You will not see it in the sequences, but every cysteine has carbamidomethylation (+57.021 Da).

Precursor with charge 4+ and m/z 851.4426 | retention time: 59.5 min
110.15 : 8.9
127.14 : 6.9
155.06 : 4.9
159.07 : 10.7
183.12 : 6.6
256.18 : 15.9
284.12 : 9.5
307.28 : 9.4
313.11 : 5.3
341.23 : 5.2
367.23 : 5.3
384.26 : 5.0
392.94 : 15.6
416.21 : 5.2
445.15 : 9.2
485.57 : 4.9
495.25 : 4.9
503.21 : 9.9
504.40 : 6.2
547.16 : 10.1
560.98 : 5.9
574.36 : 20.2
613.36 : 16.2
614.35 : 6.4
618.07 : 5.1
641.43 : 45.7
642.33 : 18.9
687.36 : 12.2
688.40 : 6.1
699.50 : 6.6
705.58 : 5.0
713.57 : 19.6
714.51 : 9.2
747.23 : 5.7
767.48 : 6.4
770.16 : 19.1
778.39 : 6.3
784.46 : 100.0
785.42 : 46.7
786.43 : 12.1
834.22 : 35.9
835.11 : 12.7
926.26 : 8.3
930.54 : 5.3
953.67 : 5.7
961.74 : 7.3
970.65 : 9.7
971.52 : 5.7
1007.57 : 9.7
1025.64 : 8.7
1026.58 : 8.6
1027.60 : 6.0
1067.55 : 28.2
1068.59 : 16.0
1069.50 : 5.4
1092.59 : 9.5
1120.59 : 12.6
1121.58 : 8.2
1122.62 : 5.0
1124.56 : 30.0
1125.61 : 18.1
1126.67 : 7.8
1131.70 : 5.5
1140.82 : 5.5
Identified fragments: 416.21: y4 | 503.21: y5 | 574.36: y6 | 687.36: y7 | 784.46: y8 | 392.94: y8++ | 970.65: y9 | 1067.55: y10 | 1124.56: y11 | 445.15: b3 | 1007.57: b9 | 1120.59: b10 | 560.98: b10++ | 713.57: b13++ | 770.16: b14++ | 834.22: b15++ | 926.26: b17++ | 767.48: y8-NH3 | 613.36: a5 | 1092.59: a10 | 641.43: b5 or b18+++ | 1025.64: b19++ or b29+++ | 110.15: immonium H | 159.07: immonium W | 688.40: y7 13C | 785.42: y8 13C | 971.52: y9 13C | 1068.59: y10 13C | 1121.58: b10 13C | 1125.61: y11 13C
Likeliest peptide: CRQPVPPTALPAHLQPSAQTQGPWPLASSGPR
Confidence: confident, 99%
Theoretical neutral mass: 3401.7415 Da
Mass error: -0.1 ppm
Bond coverage: 15 of 31
From protein: MAPK regulated corepressor interacting protein 2 (Mcrip2, Q9CQB2)
Residues: 34-65

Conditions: In terms of species, the sample is from Mus musculus. The protease used was trypsin. Expect fragment mass errors of up to 0.5 m/z.